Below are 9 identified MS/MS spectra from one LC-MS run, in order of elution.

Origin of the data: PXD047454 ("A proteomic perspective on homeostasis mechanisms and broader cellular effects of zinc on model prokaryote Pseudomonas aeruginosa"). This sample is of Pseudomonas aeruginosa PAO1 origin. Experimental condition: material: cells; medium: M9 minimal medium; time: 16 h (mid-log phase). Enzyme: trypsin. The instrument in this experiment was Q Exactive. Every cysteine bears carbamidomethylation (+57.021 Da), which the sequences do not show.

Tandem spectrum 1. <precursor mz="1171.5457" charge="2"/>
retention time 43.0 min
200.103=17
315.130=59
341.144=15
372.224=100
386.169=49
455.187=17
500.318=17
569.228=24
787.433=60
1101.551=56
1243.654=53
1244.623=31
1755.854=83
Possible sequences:
- DAQASNPDSNVAAAQDGTEKPAGK [90%]
Mods: none | Precursor mass error: -0.6 ppm | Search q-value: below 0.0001 | Observed mass: 2341.077 Da
Identified fragments:
200.103 AQ internal
315.130 b3
372.224 y4
386.169 b4
455.187 b5-18
500.318 y5
569.228 b6-18
787.433 y8
1101.551 y11
1755.854 y18

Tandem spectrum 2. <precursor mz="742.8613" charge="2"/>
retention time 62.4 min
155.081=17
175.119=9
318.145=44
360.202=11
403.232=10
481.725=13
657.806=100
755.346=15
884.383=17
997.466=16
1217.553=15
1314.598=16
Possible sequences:
- AVPGYLEEEHANR [99%]
Mods: none | Precursor mass error: +1.7 ppm | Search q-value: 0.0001 | Observed mass: 1483.708 Da
Identified fragments:
155.081 PG internal
175.119 y1
318.145 PGY internal
360.202 y3
657.806 y11^2+
755.346 y6
884.383 y7
997.466 y8
1217.553 y10
1314.598 y11

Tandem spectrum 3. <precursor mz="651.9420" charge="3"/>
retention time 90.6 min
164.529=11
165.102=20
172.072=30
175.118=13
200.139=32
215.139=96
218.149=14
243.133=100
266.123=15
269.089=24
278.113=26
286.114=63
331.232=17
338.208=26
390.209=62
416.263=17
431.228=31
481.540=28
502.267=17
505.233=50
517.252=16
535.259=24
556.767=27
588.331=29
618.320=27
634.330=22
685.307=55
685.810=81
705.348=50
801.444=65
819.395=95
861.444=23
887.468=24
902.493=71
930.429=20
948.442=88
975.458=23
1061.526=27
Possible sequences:
- GGYFCPCHGSHYDLAGR [90%]
Mods: only the fixed ones | Precursor mass error: -0.2 ppm | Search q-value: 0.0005 | Observed mass: 1952.804 Da
Identified fragments:
175.118 y1
278.113 b3
416.263 y4
556.767 y10^2+
685.307 y12^2+
685.810 y12^2+ isotope
975.458 y9

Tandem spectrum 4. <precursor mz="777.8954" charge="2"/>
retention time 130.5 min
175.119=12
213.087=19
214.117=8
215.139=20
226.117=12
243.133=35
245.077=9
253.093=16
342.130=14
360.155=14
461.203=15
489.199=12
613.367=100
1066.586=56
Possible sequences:
- FPDEPQLDPIVER [90%]
Mods: none | Precursor mass error: +2.4 ppm | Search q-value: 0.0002 | Observed mass: 1553.776 Da
Identified fragments:
175.119 y1
213.087 PD internal
226.117 PQ internal
245.077 DE internal
342.130 PDE internal
360.155 b3
461.203 a4
489.199 b4
613.367 y5
1066.586 y9

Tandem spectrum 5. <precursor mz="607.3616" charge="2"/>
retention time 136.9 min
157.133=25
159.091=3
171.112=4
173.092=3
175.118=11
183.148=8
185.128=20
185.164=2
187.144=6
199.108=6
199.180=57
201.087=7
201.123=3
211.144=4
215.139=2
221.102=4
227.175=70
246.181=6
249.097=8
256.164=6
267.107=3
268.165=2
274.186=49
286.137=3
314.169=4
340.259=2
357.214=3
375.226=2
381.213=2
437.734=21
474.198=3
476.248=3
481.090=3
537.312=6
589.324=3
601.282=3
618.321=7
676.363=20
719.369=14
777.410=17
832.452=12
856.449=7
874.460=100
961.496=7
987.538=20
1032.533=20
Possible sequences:
- LIIPTSLSDVR [99%]
Mods: none | Precursor mass error: +0.7 ppm | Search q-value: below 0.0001 | Observed mass: 1212.709 Da
Identified fragments:
171.112 PT-28 internal
175.118 y1
183.148 IP-28 internal
199.108 PT internal
199.180 a2
201.123 SL internal
211.144 IP internal
227.175 b2
274.186 y2
286.137 PTS internal
340.259 b3
437.734 y8^2+
476.248 y4
589.324 y5
601.282 PTSLSD internal
676.363 y6
777.410 y7
856.449 y8-18
874.460 y8
987.538 y9

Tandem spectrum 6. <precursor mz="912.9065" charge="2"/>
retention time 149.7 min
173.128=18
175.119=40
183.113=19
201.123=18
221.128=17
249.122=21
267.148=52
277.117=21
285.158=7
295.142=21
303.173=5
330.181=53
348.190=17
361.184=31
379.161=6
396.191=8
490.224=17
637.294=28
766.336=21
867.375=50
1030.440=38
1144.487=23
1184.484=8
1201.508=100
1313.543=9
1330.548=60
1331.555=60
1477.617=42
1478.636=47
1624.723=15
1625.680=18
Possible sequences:
- VTFFEGNYTEFEADR [99%]
Mods: none | Precursor mass error: -1.0 ppm | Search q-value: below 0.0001 | Observed mass: 1823.798 Da
Identified fragments:
173.128 a2
175.119 y1
183.113 b2-18
201.123 b2
221.128 TF-28 internal
249.122 TF internal
267.148 FF-28 internal
277.117 FE internal
295.142 FF internal
330.181 b3-18
348.190 b3
361.184 y3
379.161 NYT internal
396.191 TFF internal
490.224 y4
637.294 y5
766.336 y6
867.375 y7
1030.440 y8
1144.487 y9
1184.484 y10-17
1201.508 y10
1330.548 y11
1331.555 y11 isotope
1477.617 y12

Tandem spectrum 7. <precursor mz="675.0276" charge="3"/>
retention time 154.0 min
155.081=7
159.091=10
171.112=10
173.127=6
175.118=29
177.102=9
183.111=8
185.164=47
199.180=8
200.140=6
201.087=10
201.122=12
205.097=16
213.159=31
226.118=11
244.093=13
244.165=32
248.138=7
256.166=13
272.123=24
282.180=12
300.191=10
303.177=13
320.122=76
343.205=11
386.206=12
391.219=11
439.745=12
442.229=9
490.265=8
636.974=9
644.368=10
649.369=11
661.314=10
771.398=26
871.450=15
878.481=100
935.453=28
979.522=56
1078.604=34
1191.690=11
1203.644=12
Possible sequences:
- FGDAGIEAALVTPHGEGLLR [90%]
Mods: none | Precursor mass error: +3.7 ppm | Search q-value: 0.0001 | Observed mass: 2022.061 Da
Identified fragments:
171.112 GI internal
173.127 VT-28 internal
175.118 y1
177.102 a2
183.111 VT-18 internal
185.164 LV-28 internal
201.087 EA internal
201.122 VT internal
205.097 b2
213.159 LV internal
244.093 GDA internal
256.166 AAL internal
272.123 EAA internal
320.122 b3
391.219 y7^2+
439.745 y8^2+
490.265 y9^2+
644.368 y6
878.481 y8
979.522 y9
1078.604 y10
1191.690 y11

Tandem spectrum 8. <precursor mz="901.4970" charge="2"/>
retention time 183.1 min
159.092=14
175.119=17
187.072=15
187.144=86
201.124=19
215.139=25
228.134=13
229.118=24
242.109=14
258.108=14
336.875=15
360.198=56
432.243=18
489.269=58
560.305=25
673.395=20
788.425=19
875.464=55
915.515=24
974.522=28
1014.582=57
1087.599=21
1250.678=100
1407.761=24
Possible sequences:
- APLNGVYLVSTLVDGQR [90%]
Mods: none | Precursor mass error: +3.4 ppm | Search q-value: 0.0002 | Observed mass: 1800.979 Da
Identified fragments:
175.119 y1
187.144 TL-28 internal
215.139 TL internal
228.134 LN internal
360.198 y3
788.425 y7
875.464 y8
974.522 y9
1014.582 b10
1087.599 y10
1250.678 y11

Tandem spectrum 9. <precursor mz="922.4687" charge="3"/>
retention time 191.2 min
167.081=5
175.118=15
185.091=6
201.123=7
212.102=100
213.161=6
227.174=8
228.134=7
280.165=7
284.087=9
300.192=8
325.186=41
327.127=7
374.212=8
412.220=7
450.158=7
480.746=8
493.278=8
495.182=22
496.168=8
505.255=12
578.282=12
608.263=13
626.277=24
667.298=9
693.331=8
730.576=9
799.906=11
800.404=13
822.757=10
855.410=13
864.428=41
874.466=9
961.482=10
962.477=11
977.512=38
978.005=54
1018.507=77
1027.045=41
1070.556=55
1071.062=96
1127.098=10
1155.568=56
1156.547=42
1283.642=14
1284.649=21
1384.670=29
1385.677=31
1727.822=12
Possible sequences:
- EGDPNLSVILETLTQHGSQQIMAQR [99%]
Mods: none | Precursor mass error: +1.0 ppm | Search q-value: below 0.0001 | Observed mass: 2764.384 Da
Identified fragments:
175.118 y1
201.123 LS internal
212.102 PN internal
213.161 VI internal
227.174 IL internal
228.134 NL internal
284.087 b3-18
300.192 LSV internal
325.186 PNL internal
327.127 DPN internal
374.212 y3
412.220 PNLS internal
495.182 b5-18
496.168 b5-17
505.255 y4
578.282 y10^2+
608.263 b6-18
626.277 b6
799.906 y14^2+
800.404 y14^2+ isotope
855.410 y15-18^2+
864.428 y15^2+
874.466 y7
961.482 y8
962.477 y8 isotope
977.512 y17^2+
1018.507 y9
1027.045 y18^2+
1070.556 y19^2+
1071.062 y19^2+ isotope
1127.098 y20^2+
1155.568 y10
1283.642 y11
1284.649 y11 isotope
1384.670 y12
1385.677 y12 isotope
1727.822 y15